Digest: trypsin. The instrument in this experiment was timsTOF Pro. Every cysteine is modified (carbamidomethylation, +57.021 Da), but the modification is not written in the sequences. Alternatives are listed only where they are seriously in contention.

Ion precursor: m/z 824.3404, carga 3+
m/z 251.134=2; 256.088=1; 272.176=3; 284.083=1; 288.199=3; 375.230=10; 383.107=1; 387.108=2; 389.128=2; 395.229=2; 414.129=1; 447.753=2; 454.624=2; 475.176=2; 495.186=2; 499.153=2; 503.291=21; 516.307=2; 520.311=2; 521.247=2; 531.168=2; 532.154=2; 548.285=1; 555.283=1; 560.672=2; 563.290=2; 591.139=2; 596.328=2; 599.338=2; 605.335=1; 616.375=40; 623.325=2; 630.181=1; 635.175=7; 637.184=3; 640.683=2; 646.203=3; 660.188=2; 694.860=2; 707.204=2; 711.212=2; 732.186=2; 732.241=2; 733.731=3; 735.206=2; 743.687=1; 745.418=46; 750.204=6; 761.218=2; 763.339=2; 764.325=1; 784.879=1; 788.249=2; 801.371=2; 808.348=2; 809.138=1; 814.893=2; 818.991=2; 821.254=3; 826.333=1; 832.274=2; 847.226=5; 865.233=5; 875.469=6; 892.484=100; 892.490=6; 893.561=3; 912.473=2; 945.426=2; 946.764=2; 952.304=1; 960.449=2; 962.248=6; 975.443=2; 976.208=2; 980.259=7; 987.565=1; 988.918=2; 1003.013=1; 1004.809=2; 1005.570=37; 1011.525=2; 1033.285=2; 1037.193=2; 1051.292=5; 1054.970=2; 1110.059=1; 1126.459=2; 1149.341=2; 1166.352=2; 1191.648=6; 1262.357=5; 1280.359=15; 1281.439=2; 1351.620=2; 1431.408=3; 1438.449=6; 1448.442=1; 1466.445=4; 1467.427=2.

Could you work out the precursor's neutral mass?
(m/z − 1.00728) × 3 = 2469.999 Da.

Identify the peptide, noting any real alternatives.
SDDSDDDDDANDWLFELQSLR
Confidence: near certain

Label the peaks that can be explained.
- 745.418: y6
- 616.375: y5
- 1005.570: y8
- 503.291: y4
- 1280.359: b12
- 375.230: y3
- 980.259: b9
- 635.175: b6
- 875.469: y7-NH3
- 1438.449: a13
- 1191.648: y9
- 962.248: b9-H2O
- 892.490: y7
- 750.204: b7
- 847.226: b8-H2O
- 1262.357: b12-H2O
- 865.233: b8
- 1051.292: b10
- 1466.445: b13
- 288.199: y2
- 596.328: y9^2
- 1126.459: y19-NH3^2
- 1033.285: b10-H2O
- 387.108: b4-H2O
- 732.186: b7-H2O
- 1448.442: b13-H2O
- 987.565: y8-H2O

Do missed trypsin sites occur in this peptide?
Zero.